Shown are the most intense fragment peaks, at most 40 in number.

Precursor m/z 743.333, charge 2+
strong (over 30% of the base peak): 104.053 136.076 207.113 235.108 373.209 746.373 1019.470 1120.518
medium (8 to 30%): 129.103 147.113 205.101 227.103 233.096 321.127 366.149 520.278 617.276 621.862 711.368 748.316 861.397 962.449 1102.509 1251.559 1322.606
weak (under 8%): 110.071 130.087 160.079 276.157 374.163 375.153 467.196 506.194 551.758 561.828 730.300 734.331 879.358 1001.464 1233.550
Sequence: YAMTGTDPEFPEK
Chance of being right: 0.99
PTMs: none | Formula: C66H96N14O23S | Calculated monoisotopic mass: 1484.6493 Da | Bonds covered: 11 of 12 | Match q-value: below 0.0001 | From protein: 3-isopropylmalate dehydratase small subunit (leuD, Q6M0Y2) | Residues: 38-50 | Species: Methanococcus maripaludis | Precursor neutral mass: 1484.651 Da | Order taken from the database: P8-E9
Ion assignments:
104.053 → imm(M)
129.103 → y(1)-H2O
130.087 → y(1)-NH3
136.076 → imm(Y)
147.113 → y(1)
205.101 → int. MT-CO
207.113 → a(2)
227.103 → int. PE
233.096 → int. MT
235.108 → b(2)
276.157 → y(2)
366.149 → b(3)
373.209 → y(3)
375.153 → int. TGTD
467.196 → b(4)
520.278 → y(4)
551.758 → y(10)-H2O++
617.276 → y(11)-H2O++
734.331 → precursor-H2O++
746.373 → y(6)
861.397 → y(7)
962.449 → y(8)
1001.464 → y(9)-H2O
1019.470 → y(9)
1102.509 → y(10)-H2O
1120.518 → y(10)
1233.550 → y(11)-H2O
1251.559 → y(11)
1322.606 → y(12)

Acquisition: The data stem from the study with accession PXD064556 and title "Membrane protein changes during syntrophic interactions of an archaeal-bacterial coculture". The study's record names Nitratidesulfovibrio vulgaris str. Hildenborough and Methanococcus maripaludis S2. Experimental condition: treatment: monoculture; material: whole cells; medium: CCMA medium, anaerobic, 37 °C; time: stationary phase. The proteins underwent trypsin digestion. Fragment spectra were generated by HCD and measured on Orbitrap Exploris 480.